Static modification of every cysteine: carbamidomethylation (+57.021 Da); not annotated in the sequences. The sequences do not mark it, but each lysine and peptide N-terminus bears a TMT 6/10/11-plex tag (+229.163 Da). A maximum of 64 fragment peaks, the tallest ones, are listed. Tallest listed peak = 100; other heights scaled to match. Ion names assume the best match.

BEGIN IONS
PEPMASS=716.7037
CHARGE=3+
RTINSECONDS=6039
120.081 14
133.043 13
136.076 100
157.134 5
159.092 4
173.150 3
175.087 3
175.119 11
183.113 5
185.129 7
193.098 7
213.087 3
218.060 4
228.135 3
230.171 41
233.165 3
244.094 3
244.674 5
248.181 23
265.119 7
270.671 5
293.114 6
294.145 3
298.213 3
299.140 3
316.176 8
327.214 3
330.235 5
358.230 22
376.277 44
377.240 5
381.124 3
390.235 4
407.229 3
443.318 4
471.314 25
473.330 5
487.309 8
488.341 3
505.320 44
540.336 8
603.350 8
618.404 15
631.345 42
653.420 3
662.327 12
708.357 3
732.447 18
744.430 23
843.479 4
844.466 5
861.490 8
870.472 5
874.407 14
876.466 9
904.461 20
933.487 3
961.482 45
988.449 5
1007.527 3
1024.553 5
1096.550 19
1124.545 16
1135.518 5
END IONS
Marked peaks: 376.28: y1 +K | 505.32: y2 +E | 618.40: y3 +L | 732.45: y4 +N | 861.49: y5 +E | 1024.55: y6 +Y | 358.23: b1 +Q | 471.31: b2 +I | 631.35: b3 +C | 744.43: b4 +L | 904.46: b5 +C | 961.48: b6 +G | 1124.55: b7 +Y | 487.31: y2-H2O | 843.48: y5-H2O | 844.47: y5-NH3 | 1007.53: y6-NH3 | 330.24: a1 | 443.32: a2 | 603.35: a3 | 876.47: a5 | 933.49: a6 | 1096.55: a7 | 218.06: int. CG | 228.14: int. NL | 244.09: int. EN | 265.12: int. YE-CO | 293.11: int. YE | 381.12: int. CGY | 133.04: Imm-C(cam) | 136.08: Imm-Y | 230.17: tag ion
Top hit: QICLCGYYENLEK, 99%
Modified residues: only the fixed ones | Calculated mass: 2147.0797 Da | Precursor error: +4.5 ppm | Protein: Rap guanine nucleotide exchange factor 4 (Rapgef4, Q9EQZ6) | Location: 54-66 | Organism: Mus musculus | Neutral mass: 2147.089 Da

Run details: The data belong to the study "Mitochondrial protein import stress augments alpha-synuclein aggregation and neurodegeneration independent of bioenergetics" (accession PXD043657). The sample is from Mus musculus. Enzymatic digestion was performed using trypsin. Recorded on Orbitrap Fusion Lumos.